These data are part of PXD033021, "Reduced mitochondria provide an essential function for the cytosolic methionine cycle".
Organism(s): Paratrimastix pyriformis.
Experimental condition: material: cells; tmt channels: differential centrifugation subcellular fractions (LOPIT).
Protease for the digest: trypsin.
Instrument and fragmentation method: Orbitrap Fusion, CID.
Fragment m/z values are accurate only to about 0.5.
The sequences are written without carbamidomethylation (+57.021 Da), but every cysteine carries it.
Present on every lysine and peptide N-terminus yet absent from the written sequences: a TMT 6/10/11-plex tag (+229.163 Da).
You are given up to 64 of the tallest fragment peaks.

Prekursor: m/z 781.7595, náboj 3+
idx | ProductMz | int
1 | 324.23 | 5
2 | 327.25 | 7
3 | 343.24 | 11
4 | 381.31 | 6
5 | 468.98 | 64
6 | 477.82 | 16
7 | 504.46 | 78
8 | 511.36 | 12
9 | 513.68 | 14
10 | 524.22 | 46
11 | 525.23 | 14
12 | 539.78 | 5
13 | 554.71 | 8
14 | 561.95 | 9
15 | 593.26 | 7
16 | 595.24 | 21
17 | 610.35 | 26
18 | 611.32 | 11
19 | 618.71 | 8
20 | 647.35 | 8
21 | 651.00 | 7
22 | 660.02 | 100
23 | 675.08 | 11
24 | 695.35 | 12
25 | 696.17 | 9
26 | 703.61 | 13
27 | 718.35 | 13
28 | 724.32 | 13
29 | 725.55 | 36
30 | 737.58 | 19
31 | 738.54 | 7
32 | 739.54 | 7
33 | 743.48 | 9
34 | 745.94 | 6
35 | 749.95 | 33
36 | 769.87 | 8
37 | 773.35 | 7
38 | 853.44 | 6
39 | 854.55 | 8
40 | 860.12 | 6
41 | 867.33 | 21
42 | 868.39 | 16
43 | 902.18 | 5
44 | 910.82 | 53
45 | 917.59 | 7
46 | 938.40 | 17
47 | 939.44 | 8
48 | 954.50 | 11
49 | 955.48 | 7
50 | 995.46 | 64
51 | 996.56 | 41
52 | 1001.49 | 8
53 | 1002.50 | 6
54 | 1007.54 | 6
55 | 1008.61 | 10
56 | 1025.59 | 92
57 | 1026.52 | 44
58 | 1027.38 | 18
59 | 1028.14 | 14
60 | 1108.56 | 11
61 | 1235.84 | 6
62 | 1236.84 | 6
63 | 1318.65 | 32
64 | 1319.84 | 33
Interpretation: LPAVDQTAPLLGASGQAPHRD
Assignment confidence: near certain
Modifications: only the fixed ones
Molecular formula: C99[13C]4H168N29[15N]O32
Calculated mass: 2342.2545 Da
Precursor mass error: +0.9 ppm
Backbone bonds with an ion: 14 of 20
Precursor neutral mass: 2342.257 Da
Assigned peaks: 343.24 = b1, 477.82 = b7 2+, 511.36 = b3, 524.22 = y4, 525.23 = y4 13C, 554.71 = y11 2+, 561.95 = b9 2+, 595.24 = y5, 610.35 = b4, 651.00 = y13-H2O 2+, 660.02 = y13 2+, 675.08 = b11 2+, 695.35 = y14 2+, 703.61 = b12 2+, 725.55 = b5, 737.58 = b20 3+ or y15-NH3 2+, 745.94 = y15 2+, 773.35 = b14-H2O 2+, 853.44 = b6, 867.33 = y8, 910.82 = b17 2+, 938.40 = y9, 939.44 = y9 13C, 954.50 = b7, 955.48 = b7 13C, 995.46 = y10, 996.56 = y10 13C, 1001.49 = y20 2+, 1007.54 = b8-H2O, 1008.61 = b8-NH3, 1025.59 = b8, 1026.52 = b8 13C, 1108.56 = y11, 1318.65 = y13, 1319.84 = y13 13C